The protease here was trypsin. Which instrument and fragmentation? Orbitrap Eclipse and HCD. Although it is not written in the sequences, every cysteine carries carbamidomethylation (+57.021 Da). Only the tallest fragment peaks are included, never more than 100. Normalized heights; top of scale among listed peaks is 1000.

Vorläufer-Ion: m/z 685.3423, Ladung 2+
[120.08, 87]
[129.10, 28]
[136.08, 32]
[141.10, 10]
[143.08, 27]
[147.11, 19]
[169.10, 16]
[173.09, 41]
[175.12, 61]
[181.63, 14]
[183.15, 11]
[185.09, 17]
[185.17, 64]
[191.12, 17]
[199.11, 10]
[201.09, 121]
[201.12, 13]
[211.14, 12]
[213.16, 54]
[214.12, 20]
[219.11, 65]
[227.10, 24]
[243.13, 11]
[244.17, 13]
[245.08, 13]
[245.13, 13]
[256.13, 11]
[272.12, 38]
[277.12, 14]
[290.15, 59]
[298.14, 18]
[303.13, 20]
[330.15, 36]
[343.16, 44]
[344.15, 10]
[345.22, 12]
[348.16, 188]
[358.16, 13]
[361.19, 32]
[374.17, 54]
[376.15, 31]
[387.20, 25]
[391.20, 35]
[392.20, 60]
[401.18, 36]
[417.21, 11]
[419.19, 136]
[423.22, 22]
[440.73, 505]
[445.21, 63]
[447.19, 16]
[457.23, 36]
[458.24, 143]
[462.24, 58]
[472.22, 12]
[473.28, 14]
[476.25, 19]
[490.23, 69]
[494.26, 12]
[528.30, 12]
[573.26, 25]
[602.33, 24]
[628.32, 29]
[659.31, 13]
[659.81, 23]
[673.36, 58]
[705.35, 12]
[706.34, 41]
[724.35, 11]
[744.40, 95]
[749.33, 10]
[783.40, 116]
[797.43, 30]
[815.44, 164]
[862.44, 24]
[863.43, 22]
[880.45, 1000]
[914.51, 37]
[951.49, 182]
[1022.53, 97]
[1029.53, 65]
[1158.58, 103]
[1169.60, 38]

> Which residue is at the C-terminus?
Arginine, symbol R.

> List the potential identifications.
AEFAAPPLDAPDR (near certain)

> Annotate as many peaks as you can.
immonium F at 120.08; internal-AP-28 at 141.10; internal-AA at 143.08; internal-AP at 169.10; a2 at 173.09; y1 at 175.12; internal-PL-28 at 183.15; internal-FA-28 at 191.12; b2 at 201.09; internal-PL at 211.14; internal-FA at 219.11; internal-EF at 277.12; internal-FAA at 290.15; b3-18 at 330.15; b3 at 348.16; y3 at 387.20; a4 at 391.20; y7^2+ at 392.20; b4-18 at 401.18; b4 at 419.19; internal-PPLD at 423.22; y8^2+ at 440.73; y4 at 458.24; a5 at 462.24; b5-18 at 472.22; y9^2+ at 476.25; b5 at 490.23; internal-PPLDA at 494.26; y5 at 573.26; y7 at 783.40; y8-18 at 862.44; y8-17 at 863.43; y8 at 880.45; y9 at 951.49; y10 at 1022.53; y11 at 1169.60